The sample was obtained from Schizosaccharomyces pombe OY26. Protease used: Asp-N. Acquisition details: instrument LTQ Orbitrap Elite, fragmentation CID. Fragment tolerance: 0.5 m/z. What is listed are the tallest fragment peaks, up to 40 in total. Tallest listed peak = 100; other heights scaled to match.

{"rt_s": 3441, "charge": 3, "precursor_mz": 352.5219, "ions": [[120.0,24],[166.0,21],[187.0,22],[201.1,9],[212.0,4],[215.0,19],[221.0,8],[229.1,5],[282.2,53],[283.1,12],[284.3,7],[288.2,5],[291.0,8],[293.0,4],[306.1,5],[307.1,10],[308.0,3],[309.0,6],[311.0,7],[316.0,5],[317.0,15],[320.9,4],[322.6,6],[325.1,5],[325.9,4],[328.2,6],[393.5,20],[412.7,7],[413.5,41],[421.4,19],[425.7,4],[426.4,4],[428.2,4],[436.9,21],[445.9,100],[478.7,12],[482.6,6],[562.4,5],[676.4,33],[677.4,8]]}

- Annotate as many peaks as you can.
  120.0 is F immonium, 166.0 is y1, 187.0 is a2, 215.0 is b2, 229.1 is b4++, 421.4 is y7++, 436.9 is b8-H2O++, 445.9 is b8++

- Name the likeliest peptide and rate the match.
  DVNKKASFF, 0.98

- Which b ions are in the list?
  b2, b4 and b8.

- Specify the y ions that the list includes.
  y1 and y7.

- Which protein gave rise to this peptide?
  L-2-aminoadipate reductase (lys1, P40976), residues 902 to 910.